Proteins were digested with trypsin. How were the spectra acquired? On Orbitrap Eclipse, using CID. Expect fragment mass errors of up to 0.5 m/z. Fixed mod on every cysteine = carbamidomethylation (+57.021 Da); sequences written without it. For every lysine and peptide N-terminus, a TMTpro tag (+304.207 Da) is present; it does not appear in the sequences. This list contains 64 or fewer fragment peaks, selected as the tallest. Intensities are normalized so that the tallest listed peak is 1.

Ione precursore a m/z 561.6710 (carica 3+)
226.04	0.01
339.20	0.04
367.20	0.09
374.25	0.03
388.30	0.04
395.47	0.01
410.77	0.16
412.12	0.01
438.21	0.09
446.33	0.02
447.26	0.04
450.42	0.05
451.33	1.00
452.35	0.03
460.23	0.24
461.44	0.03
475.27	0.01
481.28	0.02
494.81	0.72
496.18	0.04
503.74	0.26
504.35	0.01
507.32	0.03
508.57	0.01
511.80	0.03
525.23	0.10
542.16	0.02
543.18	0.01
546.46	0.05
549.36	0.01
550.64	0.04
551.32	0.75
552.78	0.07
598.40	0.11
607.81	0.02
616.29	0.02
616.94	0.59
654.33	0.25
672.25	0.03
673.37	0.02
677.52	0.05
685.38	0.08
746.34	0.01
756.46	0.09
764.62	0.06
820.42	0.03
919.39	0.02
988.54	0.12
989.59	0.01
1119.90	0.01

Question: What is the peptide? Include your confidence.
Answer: AAPEM[Oxidation]VSLLK
Confidence: 0.99
Close rivals: -

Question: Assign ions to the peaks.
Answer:
451.33	y1
551.32	b8-H2O++
494.81	b7-H2O++
616.94	b9++
503.74	b7++
654.33	y9++
460.23	b6++
410.77	b5++
988.54	b7-H2O
764.62	y4
677.52	y3
546.46	y2-H2O
339.20	y3++
447.26	b2
452.35	y1 isotope
820.42	b5
919.39	b6
607.81	b9-H2O++
989.59	b7-H2O isotope